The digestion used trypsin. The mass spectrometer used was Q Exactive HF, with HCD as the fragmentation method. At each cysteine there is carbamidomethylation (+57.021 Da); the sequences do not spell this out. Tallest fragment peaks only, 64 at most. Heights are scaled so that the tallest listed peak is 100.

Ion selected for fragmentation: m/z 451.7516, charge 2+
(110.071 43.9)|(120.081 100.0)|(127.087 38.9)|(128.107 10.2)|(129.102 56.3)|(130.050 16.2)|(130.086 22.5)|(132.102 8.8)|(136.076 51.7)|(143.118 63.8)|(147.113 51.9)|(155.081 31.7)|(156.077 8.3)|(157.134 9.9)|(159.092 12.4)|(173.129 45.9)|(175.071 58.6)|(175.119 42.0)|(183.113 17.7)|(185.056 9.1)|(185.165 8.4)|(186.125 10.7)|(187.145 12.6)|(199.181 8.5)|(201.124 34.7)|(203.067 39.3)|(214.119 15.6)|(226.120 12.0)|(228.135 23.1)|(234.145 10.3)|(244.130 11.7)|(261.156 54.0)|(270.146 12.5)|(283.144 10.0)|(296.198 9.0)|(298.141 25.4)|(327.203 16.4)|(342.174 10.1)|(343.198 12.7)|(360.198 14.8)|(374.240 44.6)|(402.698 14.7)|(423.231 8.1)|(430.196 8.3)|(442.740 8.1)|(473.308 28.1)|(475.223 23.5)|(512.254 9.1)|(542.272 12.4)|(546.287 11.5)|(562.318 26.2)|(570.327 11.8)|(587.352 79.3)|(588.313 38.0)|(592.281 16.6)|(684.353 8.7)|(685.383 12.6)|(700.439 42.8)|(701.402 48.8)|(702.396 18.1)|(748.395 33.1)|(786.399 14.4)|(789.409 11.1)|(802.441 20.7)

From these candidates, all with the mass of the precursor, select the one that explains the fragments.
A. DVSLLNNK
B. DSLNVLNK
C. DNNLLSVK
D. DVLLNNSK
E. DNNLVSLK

(B)

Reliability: near certain
Assignments: 147.113 -> y1 | 261.156 -> y2 | 374.240 -> y3 | 473.308 -> y4 | 587.352 -> y5 | 700.439 -> y6 | 203.067 -> b2 | 430.196 -> b4 | 129.102 -> y1-18 | 130.086 -> y1-17 | 244.130 -> y2-17 | 570.327 -> y5-17 | 185.056 -> b2-18 | 298.141 -> b3-18 | 175.071 -> a2 | 327.203 -> LNV internal